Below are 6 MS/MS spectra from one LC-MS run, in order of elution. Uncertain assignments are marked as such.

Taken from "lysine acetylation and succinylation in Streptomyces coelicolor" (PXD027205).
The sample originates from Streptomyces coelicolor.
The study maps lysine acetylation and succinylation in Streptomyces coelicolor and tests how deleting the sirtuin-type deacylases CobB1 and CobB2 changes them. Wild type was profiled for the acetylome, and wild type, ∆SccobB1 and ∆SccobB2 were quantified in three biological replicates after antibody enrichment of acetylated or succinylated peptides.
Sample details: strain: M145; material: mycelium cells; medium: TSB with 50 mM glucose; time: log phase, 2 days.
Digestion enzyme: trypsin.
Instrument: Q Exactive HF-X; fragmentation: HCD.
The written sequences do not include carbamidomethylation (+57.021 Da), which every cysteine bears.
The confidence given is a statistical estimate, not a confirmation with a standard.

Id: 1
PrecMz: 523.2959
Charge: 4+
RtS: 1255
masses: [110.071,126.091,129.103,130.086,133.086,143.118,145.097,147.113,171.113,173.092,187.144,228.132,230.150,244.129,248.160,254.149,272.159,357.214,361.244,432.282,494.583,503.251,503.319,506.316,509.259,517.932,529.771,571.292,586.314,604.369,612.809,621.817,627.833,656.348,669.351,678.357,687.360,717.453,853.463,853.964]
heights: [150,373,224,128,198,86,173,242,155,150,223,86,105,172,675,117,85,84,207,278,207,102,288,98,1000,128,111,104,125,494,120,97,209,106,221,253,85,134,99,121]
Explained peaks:
110.071,immonium H
126.091,immonium K(ac)-17
129.103,y1-18
130.086,y1-17
143.118,a2
145.097,internal-TA-28
147.113,y1
171.113,b2
173.092,internal-TA
228.132,internal-GK(+42.01)
230.150,y2-18
244.129,internal-TAA
248.160,y2
254.149,b3-18
272.159,b3
357.214,internal-LTAA
361.244,y3
432.282,y4
503.319,y5
586.314,b11^2+
604.369,y6
627.833,b12-18^2+
678.357,b13-18^2+
687.360,b13^2+
717.453,y7
853.463,y16^2+
853.964,y16^2+ isotope
Matches:
- IGTIGHIDHGK(+42.01)TTLTAAITK (very high, 99%)
Monoisotopic mass: 2089.1532 Da; Precursor neutral mass: 2089.154 Da

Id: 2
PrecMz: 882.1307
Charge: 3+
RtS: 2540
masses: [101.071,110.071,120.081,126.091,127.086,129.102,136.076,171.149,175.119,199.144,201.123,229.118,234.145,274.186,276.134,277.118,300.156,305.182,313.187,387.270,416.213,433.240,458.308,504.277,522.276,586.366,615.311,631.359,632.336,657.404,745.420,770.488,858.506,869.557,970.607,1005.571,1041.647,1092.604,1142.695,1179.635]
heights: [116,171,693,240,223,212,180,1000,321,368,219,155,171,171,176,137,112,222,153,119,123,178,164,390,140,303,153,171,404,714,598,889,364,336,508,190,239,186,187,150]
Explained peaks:
101.071,immonium Q
175.119,y1
201.123,a2
229.118,b2
274.186,y2
300.156,b3
313.187,internal-LAQ
387.270,y3
458.308,y4
586.366,y5
657.404,y6
770.488,y7
869.557,y8
970.607,y9
1041.647,y10
1142.695,y11
Matches:
- EVATK(+27.99)TNDIAGDGTTTATVLAQALVR (moderate, 80%)
- other (very low, 20%)
Precursor neutral mass: 2643.370 Da

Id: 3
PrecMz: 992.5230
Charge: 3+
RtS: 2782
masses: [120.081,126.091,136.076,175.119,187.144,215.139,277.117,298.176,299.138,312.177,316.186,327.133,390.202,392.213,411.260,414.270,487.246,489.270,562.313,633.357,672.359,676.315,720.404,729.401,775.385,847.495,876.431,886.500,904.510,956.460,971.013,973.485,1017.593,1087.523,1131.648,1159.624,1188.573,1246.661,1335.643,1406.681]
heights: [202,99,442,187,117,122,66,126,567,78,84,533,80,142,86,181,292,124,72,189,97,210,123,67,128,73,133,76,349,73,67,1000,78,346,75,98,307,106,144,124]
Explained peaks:
120.081,immonium F
136.076,immonium Y
175.119,y1
298.176,internal-PSL
299.138,a2
312.177,y2
327.133,b2
411.260,internal-PSLL
487.246,y8^2+
672.359,b12^2+
676.315,y5
775.385,y6
876.431,y7
956.460,y8-17
973.485,y8
1087.523,y9
1159.624,b10
1188.573,y10
1335.643,y11
1406.681,y12
Matches:
- YYIGGILK(+43.01)HAPSLLAFTNPTVNSYHR (high, 85%)
- other (very low, 15%)
Monoisotopic mass: 2974.5454 Da; Precursor neutral mass: 2974.547 Da

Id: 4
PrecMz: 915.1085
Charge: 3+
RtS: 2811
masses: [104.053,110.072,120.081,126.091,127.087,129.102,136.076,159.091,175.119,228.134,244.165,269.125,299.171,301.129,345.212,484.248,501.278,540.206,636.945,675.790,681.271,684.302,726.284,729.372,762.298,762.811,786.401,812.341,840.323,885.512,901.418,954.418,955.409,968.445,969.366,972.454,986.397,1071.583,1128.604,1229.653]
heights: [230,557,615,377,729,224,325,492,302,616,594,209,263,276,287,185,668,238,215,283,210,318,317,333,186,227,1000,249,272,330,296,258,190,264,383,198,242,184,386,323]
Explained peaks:
110.072,immonium H
120.081,immonium F
126.091,immonium K(ac)-17
129.102,y1-18
159.091,immonium W
228.134,internal-NL
244.165,y2
301.129,internal-WN
345.212,y3
540.206,b5
675.790,b11-17^2+
684.302,b11^2+
726.284,b6
840.323,b7
885.512,y8
969.366,b8
1071.583,y9
1128.604,y10
1229.653,y11
Matches:
- HGESEWNEK(+42.01)N(+0.98)LFTGWVDVNLTPK (low, 60%)
- HGESEWNEK(+42.01)NLFTGWVDVNLTPK isolated at M+1 (very low, 30%)
Deamidation and a 13C precursor both add about 1 Da.
Precursor neutral mass: 2742.304 Da

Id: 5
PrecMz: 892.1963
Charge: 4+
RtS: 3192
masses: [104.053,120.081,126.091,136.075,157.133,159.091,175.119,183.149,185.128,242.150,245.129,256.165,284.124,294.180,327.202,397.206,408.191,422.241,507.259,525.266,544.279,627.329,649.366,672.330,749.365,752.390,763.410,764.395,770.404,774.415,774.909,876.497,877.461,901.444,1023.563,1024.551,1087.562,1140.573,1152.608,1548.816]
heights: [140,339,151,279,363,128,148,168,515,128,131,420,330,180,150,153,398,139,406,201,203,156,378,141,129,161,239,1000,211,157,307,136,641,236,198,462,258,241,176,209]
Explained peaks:
104.053,immonium M
120.081,immonium F
157.133,a2
185.128,b2
242.150,internal-LQ
245.129,internal-ML
256.165,b3
284.124,internal-PGE
294.180,y2
327.202,b4
397.206,internal-PGEL
422.241,y3
525.266,internal-PGELQ
672.330,internal-PGELQF
752.390,b9-18
770.404,b9
774.909,y13^2+
901.444,b10
1024.551,y8
1140.573,b13-18
1152.608,y9
1548.816,y13
Matches:
- ALAAGADTVMLGSLLAGCEESPGELQFINGK(+43.01)QFK (low, 40%)
- other (low, 60%)
Precursor neutral mass: 3564.756 Da

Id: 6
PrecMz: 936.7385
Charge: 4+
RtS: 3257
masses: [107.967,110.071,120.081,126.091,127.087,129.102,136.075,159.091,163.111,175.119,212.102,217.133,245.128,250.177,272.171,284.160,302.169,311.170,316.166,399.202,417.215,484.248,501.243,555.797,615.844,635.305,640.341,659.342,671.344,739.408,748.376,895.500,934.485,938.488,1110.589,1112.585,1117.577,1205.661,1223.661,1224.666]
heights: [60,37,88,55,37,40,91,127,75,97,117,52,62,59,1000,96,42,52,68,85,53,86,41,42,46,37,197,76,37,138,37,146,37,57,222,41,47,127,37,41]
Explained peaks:
120.081,immonium F
126.091,immonium K(ac)-17
136.075,immonium Y
175.119,y1
212.102,internal-PN
217.133,internal-PF-28
245.128,internal-PF
272.171,y2
284.160,b3-18
302.169,b3
311.170,internal-PNV
316.166,internal-PFA
417.215,internal-PFAT
484.248,y4
635.305,b6
640.341,y6
659.342,y13-17^2+
739.408,y7
895.500,y9
1205.661,y12
Matches:
- STLFN(+0.98)ALTK(+42.01)NDVLAANYPFATIEPNVGVVGVPDPR isolated at M+1 (high, 85%)
- other (very low, 15%)
Monoisotopic mass: 3741.9254 Da; Precursor neutral mass: 3742.925 Da (M+1 peak)